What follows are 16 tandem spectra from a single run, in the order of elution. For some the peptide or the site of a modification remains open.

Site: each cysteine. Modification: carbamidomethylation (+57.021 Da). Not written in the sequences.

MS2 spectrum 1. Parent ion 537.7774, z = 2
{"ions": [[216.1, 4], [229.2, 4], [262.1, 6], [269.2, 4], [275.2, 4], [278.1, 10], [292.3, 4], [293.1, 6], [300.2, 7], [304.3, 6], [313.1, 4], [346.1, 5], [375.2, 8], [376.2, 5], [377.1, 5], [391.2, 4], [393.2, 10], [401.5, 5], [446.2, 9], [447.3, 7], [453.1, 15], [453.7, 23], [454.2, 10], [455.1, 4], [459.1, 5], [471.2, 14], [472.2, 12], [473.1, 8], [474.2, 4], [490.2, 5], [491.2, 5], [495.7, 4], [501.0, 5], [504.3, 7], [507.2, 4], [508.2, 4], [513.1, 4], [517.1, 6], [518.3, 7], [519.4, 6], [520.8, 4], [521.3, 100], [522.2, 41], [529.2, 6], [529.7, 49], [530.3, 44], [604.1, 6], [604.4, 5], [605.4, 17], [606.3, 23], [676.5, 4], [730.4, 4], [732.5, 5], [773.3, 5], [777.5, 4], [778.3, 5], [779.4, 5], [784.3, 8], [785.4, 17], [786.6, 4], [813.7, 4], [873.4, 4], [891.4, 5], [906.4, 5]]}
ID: no confident match

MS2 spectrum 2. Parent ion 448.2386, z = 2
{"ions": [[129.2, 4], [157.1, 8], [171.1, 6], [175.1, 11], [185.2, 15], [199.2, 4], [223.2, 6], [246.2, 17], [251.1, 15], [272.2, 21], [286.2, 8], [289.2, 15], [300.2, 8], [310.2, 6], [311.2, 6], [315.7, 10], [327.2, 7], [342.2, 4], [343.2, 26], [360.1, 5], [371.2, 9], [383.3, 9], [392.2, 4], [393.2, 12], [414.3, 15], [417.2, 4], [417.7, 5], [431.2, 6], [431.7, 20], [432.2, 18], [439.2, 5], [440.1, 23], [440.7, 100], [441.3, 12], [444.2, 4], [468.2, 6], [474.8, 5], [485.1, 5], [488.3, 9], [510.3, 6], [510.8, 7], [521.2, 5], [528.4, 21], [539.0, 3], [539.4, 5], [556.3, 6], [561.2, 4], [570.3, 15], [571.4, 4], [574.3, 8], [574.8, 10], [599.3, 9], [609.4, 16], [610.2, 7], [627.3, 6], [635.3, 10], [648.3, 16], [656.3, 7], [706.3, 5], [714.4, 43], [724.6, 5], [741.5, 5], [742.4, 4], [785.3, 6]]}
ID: GTSHGLPAR
Conf.: low
Alternatives: HLAAAADAR (very low)
Different peptides fit this precursor.
Peaks accounted for, taking the likeliest candidate:
343.2	y3
440.1	b5
246.2	y2 or b3
175.1	y1
383.3	b4
157.1	y1-H2O

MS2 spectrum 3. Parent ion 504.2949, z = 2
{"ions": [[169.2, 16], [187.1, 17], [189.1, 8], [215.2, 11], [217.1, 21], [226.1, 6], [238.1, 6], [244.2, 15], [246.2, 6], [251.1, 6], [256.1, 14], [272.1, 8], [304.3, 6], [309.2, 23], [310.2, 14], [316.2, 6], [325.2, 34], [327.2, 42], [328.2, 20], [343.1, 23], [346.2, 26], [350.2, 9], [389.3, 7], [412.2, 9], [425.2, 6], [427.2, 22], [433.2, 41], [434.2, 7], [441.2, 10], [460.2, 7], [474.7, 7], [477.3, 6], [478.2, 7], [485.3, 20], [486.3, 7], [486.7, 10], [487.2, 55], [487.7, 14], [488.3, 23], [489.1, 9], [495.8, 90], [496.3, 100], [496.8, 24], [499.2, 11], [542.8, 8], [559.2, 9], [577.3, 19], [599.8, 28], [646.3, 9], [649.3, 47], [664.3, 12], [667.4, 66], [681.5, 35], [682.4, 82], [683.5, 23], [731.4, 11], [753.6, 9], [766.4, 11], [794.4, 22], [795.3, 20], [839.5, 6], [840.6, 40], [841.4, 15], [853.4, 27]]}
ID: no confident match

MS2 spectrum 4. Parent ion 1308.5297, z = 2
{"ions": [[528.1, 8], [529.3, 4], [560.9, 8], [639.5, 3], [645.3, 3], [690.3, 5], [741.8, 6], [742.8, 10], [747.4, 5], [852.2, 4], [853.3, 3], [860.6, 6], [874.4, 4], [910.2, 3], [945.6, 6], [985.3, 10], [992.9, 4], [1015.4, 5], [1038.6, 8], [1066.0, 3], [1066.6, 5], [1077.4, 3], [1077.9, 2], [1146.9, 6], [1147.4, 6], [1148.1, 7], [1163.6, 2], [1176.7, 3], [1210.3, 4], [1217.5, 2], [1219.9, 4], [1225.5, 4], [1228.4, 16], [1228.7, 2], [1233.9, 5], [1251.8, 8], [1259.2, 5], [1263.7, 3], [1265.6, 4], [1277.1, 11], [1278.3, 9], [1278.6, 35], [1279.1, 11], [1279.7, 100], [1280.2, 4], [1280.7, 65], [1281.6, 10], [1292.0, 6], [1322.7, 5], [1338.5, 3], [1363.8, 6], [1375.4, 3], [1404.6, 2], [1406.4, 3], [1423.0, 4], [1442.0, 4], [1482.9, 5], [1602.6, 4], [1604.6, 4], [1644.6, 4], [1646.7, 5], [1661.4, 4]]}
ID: unknown

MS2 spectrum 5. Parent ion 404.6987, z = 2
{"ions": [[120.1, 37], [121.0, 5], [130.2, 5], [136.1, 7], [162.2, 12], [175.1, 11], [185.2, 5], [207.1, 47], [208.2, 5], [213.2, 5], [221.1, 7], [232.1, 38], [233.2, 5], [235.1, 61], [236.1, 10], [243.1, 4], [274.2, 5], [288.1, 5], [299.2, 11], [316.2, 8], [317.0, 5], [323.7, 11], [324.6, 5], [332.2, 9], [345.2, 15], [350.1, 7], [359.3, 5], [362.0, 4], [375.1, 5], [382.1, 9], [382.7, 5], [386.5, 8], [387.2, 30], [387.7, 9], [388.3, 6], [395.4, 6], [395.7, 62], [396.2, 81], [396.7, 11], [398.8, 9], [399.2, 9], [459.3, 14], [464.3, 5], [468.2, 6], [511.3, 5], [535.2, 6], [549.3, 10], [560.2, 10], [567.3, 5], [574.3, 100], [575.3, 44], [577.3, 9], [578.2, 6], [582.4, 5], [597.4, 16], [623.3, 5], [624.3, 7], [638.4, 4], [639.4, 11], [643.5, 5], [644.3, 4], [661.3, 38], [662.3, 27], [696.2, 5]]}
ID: FSDNLGR
Conf.: medium
Alternatives: SFDNLGR (very low)
Different peptides fit this precursor.
Peaks accounted for, taking the likeliest candidate:
574.3	y5
395.7	prec-H2O++
235.1	b2
207.1	a2
575.3	y5 isotope
661.3	y6
232.1	y2
345.2	y3
459.3	y4
175.1	y1
560.2	b5-NH3
577.3	b5
332.2	b3-H2O
350.1	b3
464.3	b4

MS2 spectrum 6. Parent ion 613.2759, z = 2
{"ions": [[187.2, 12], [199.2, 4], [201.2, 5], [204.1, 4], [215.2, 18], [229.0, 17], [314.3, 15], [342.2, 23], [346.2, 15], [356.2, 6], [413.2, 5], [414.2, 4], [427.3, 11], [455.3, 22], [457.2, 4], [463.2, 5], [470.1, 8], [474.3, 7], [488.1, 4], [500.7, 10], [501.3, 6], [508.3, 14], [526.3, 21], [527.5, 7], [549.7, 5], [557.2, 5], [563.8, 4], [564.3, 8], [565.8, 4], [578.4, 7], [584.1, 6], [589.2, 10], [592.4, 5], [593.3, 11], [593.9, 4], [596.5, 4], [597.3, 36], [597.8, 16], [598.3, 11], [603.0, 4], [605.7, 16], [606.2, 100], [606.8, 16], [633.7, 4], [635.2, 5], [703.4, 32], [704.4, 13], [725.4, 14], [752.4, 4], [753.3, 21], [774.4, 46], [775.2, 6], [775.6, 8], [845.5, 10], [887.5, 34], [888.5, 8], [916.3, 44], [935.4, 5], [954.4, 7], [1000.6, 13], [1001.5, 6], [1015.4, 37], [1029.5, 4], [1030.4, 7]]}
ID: no reliable match

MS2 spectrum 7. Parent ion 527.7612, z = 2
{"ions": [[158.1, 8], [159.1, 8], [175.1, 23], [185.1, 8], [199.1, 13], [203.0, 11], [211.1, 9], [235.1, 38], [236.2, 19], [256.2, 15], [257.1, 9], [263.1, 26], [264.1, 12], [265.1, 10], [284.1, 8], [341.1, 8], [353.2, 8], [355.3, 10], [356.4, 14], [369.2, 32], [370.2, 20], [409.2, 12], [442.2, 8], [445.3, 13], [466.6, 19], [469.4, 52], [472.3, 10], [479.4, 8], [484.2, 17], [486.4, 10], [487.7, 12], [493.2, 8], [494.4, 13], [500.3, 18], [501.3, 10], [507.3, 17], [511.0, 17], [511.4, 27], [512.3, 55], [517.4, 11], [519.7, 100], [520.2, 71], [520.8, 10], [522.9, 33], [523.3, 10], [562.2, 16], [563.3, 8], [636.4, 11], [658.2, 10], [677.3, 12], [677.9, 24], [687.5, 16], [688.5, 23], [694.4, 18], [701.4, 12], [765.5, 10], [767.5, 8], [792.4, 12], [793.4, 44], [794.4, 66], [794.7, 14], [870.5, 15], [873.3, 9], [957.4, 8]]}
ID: not identified

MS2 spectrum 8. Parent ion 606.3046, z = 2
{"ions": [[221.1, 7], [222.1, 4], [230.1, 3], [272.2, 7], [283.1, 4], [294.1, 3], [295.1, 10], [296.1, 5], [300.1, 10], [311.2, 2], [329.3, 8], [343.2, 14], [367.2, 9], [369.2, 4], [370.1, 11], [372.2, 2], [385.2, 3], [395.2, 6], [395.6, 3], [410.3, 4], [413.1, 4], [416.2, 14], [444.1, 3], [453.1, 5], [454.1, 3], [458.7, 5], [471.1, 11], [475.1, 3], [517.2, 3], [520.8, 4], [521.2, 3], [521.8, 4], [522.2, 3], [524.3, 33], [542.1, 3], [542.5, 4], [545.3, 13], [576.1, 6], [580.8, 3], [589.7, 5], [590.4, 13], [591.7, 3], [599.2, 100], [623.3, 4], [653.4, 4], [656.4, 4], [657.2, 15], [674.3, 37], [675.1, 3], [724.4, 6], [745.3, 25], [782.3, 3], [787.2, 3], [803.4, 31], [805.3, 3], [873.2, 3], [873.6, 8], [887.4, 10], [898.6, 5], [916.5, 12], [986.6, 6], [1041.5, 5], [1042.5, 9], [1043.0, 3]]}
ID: no peptide assigned

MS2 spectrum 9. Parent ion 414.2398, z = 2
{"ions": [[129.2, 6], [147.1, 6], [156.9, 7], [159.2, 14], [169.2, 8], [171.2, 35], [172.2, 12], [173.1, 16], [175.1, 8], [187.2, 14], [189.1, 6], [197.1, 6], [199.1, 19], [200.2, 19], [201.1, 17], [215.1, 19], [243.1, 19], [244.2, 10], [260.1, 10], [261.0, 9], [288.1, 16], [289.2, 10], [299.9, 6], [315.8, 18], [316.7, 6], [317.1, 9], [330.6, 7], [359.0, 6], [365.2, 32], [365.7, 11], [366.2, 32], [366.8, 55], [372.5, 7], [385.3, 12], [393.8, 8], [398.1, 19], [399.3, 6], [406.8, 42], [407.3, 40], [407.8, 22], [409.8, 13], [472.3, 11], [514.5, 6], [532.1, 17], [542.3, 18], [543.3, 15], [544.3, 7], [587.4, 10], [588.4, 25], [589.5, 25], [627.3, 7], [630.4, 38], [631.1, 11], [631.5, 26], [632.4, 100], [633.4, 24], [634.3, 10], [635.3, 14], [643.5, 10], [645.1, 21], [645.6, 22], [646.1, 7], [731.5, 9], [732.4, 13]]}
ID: unassigned

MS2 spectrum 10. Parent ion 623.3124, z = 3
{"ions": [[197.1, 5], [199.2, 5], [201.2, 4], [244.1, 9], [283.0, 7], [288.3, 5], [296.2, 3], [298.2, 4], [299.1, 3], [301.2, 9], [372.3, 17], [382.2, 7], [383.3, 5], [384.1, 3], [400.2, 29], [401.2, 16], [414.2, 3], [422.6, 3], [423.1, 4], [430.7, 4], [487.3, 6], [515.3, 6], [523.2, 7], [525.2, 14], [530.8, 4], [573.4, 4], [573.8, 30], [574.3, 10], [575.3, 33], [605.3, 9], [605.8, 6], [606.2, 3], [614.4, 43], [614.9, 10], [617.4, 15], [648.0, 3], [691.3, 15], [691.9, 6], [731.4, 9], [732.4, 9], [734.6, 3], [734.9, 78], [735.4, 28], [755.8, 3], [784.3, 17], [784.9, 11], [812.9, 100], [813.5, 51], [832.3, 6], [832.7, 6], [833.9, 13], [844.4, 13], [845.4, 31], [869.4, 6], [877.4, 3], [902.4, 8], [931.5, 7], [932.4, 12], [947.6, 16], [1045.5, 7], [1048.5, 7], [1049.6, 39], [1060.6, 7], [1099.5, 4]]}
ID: SGVGVSSM[Oxidation]GVMKPELVM[Oxidation]K
Conf.: low
Alternatives: SGVGVSSM[Oxidation]GVM[Oxidation]KPELVMK (low); SGVGVSSMGVM[Oxidation]KPELVM[Oxidation]K (very low)
Localization is not certain.
Peaks accounted for, taking the likeliest candidate:
812.9	y15++
734.9	y13++
575.3	y16+++
400.2	b5
784.3	y14++
372.3	a5
691.3	y12++
574.3	b7 or y10++
244.1	b3
301.2	b4
732.4	y6
382.2	b5-H2O
487.3	b6
197.1	y3++
648.0	y11++
877.4	b10

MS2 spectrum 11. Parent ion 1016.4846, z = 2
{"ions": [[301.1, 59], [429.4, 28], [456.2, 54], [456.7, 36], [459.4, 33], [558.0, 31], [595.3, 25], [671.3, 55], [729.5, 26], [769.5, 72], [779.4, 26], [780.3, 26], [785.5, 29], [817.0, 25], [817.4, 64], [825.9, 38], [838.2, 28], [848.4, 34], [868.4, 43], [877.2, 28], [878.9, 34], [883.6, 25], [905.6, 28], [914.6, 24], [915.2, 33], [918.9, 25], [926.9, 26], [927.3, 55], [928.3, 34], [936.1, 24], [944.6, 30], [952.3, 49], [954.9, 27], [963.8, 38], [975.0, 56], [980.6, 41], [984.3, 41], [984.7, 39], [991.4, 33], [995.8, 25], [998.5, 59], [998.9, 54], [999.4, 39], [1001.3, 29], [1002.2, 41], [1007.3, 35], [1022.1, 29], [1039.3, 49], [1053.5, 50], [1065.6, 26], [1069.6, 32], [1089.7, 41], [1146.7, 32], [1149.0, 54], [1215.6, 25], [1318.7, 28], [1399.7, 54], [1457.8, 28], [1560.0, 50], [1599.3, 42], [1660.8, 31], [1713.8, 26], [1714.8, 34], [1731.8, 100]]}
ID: TGTLTTNQM[Oxidation]TVVSM[Oxidation]AYPGK
Conf.: fairly high
Alternatives: nothing close
PTMs: oxidation on M9 and oxidation on M14
Calculated monoisotopic mass: 2030.9653 Da
Intensity explained: 26%
Order not fixed by the main ion series: T1-T5, N7-Q8, M9-T10, S13-Y16, P17-K19
Peaks accounted for:
1731.8	b16
769.5	y7
817.4	b8
301.1	y3
671.3	b7-H2O
456.2	b5-H2O
868.4	y8
1007.3	prec-H2O++
1457.8	y13
729.5	y13++
780.3	y14++
1713.8	b16-H2O
1065.6	b10
1215.6	y11

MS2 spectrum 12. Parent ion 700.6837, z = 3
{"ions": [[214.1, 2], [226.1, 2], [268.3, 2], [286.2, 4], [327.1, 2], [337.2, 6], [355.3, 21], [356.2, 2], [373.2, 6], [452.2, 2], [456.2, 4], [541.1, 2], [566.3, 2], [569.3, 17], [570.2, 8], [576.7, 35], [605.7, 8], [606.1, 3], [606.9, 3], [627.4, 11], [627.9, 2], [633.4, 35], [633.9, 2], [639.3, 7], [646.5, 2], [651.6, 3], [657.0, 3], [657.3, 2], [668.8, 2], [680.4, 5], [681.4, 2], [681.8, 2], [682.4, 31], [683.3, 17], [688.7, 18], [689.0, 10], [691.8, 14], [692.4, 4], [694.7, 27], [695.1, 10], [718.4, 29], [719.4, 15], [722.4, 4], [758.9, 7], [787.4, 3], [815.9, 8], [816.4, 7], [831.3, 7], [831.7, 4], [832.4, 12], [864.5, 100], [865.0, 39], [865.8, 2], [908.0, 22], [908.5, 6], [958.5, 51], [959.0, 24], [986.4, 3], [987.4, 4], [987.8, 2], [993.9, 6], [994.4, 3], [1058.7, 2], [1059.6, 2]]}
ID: unidentified

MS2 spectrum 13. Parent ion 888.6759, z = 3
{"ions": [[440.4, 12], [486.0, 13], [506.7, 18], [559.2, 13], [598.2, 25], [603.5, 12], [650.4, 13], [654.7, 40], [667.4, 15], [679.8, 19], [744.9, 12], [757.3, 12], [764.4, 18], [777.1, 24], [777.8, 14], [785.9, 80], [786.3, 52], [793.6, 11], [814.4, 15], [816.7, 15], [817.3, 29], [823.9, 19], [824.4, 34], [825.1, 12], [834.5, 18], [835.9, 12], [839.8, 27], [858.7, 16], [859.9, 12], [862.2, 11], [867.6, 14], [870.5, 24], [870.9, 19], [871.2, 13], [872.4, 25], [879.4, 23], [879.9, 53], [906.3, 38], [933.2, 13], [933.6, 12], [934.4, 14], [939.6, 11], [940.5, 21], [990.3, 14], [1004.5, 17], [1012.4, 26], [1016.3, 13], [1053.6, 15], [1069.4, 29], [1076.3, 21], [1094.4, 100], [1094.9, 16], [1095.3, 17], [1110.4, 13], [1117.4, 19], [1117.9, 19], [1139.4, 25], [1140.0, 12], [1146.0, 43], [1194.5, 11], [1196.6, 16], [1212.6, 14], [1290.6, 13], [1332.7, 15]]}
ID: ASPMGDM[Oxidation]AEGMPDCEGPTM[Oxidation]YDLEK
Conf.: fairly high
Alternatives: ASPM[Oxidation]GDMAEGMPDCEGPTM[Oxidation]YDLEK (very low)
Localization is not certain.
PTMs: oxidation on M7 and oxidation on M19
Calculated monoisotopic mass: 2663.0206 Da
Intensity explained: 33%
Order not fixed by the main ion series: A1-M4, G5-D6, M7-E9, G10-M11, P12-D13, C14-E15, P17-T18, M19-K24
Peaks accounted for, taking the likeliest candidate:
1094.4	b11
785.9	y13++
879.9	y15++
906.3	b9
1069.4	y9
1012.4	y8
1139.4	y20++
1076.3	b11-H2O
679.8	y11++
506.7	y8++
814.4	y6
1053.6	y18++
559.2	b6

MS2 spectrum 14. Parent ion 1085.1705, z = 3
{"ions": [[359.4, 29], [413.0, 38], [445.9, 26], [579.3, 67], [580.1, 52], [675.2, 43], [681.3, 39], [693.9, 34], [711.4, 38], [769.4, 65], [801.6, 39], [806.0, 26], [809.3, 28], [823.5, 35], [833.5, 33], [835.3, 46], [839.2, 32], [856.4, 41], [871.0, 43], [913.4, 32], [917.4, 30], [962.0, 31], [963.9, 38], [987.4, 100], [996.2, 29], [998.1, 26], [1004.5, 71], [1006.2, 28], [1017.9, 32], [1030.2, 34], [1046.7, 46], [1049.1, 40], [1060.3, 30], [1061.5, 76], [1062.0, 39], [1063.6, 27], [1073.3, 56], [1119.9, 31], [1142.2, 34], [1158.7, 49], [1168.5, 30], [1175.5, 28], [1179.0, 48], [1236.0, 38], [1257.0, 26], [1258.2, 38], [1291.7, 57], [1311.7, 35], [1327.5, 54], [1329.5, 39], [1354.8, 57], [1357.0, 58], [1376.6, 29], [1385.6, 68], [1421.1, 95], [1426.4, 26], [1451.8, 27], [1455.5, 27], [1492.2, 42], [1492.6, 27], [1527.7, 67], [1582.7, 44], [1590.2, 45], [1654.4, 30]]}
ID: AQAAAAGNDDMM[Oxidation]GGMGMSPNLEINPTHPVVLK
Conf.: low
Alternatives: AQAAAAGNDDMMGGMGM[Oxidation]SPNLEINPTHPVVLK (very low); AQAAAAGNDDMMGGM[Oxidation]GMSPNLEINPTHPVVLK (very low); AQAAAAGNDDM[Oxidation]MGGMGMSPNLEINPTHPVVLK (very low)
Localization is not certain.
Peaks accounted for, taking the likeliest candidate:
1421.1	y27++
1004.5	y9 or b21++
1385.6	y26++
1527.7	y30++
1357.0	y25++
1492.2	y29++
833.5	b18-H2O++
1017.9	y19++
1119.9	y21++
359.4	y3
1376.6	y26-H2O++
445.9	y8++

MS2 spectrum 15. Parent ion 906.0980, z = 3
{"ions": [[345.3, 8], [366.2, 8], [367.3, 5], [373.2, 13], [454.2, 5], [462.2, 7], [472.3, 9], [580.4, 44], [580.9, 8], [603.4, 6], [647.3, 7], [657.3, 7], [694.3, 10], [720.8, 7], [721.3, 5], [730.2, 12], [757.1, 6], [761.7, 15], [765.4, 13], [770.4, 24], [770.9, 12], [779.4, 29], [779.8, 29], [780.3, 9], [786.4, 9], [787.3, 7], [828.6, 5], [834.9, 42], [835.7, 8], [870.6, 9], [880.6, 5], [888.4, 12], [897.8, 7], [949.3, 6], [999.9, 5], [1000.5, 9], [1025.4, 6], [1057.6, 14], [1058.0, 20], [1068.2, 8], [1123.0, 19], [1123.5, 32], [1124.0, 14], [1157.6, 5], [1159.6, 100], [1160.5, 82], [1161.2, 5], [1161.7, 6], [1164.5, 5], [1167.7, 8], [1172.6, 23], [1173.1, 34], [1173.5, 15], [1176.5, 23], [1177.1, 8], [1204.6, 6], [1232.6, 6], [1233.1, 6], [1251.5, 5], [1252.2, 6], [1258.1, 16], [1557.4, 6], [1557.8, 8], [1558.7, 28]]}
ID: no reliable match

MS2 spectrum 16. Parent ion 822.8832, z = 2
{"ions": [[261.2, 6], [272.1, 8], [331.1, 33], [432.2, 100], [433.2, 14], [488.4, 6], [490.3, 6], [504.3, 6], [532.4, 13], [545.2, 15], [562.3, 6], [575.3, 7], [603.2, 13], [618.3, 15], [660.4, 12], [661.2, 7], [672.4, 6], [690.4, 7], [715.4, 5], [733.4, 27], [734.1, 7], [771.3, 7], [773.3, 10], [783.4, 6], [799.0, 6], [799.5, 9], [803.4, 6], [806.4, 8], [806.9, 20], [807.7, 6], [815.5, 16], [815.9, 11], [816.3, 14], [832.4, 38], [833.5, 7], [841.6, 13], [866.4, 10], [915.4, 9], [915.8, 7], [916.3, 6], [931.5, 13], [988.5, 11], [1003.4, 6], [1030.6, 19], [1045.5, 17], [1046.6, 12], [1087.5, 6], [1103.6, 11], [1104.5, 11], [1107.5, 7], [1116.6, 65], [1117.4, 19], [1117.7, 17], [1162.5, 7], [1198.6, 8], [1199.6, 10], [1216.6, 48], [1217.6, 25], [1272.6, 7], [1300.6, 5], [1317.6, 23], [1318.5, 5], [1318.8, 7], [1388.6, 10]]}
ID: none found

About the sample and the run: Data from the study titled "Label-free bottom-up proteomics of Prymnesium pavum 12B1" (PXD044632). The sample comes from Prymnesium parvum. Sample details: strain: 12B1; material: lyophilized cell pellet; extract: tryptic peptides (urea/SDS lysate). Enzyme: trypsin. Instrument: Orbitrap Fusion; fragmentation: CID. Fragment tolerance: 0.5 m/z.